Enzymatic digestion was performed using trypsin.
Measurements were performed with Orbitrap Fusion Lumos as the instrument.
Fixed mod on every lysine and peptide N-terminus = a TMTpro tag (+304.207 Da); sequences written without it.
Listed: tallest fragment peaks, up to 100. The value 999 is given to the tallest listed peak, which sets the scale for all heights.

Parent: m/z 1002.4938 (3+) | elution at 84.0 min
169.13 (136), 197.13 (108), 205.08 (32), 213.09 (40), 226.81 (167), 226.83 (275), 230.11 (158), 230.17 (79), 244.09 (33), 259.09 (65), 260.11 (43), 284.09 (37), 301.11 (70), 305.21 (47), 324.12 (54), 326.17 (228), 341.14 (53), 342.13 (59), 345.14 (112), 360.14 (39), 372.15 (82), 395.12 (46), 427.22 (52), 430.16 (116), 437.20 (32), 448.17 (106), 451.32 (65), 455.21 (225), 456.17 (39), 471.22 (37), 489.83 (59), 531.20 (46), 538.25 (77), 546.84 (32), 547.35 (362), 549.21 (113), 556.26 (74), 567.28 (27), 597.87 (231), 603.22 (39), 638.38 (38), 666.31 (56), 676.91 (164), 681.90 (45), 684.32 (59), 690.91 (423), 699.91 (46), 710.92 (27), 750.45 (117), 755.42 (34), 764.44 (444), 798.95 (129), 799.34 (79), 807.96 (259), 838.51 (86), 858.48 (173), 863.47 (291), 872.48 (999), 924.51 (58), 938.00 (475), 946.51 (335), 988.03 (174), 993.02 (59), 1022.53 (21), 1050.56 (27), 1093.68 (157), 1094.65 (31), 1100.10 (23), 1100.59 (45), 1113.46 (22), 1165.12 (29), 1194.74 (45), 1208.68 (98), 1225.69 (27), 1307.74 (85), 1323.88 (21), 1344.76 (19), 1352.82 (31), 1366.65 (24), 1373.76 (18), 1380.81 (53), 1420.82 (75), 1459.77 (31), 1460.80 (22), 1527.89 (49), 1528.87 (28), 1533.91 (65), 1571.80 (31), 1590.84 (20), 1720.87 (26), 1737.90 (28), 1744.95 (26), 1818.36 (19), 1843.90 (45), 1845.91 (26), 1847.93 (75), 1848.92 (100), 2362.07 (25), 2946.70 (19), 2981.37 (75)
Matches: {"QKLDTWFSEMQPVEETQDGE": "99%"}
Modified residues: only the fixed ones
Molecular formula: C119[13C]14H203N27[15N]4O45S
Theoretical neutral mass: 3004.4621 Da
Peak assignments: y2 at 205.08; y4 at 448.17; y5 at 549.21; b3++ at 489.83; b4 at 1093.68; b4++ at 547.35; b5 at 1194.74; b5++ at 597.87; b6 at 1380.81; b6++ at 690.91; b7 at 1527.89; b7++ at 764.44; b8++ at 807.96; b9++ at 872.48; b10++ at 938.00; b12++ at 1050.56; b13++ at 1100.10; y4-H2O at 430.16; y5-H2O at 531.20; y10-H2O at 1113.46; b6-H2O++ at 681.90; b8-H2O++ at 798.95; b9-H2O++ at 863.47; b11-H2O++ at 993.02; a6 at 1352.82; int. PV-CO at 169.13; int. PV at 197.13; int. TQ at 230.11; int. QD at 244.09; int. EE at 259.09; int. MQ at 260.11; int. QDG at 301.11; int. PVE at 326.17; int. EET-H2O at 342.13; int. TQD at 345.14; int. EET at 360.14; int. PVEE at 455.21; int. PVEET at 556.26; int. PVEETQ at 684.32; intact tag at 305.21; b13++ isotope at 1100.59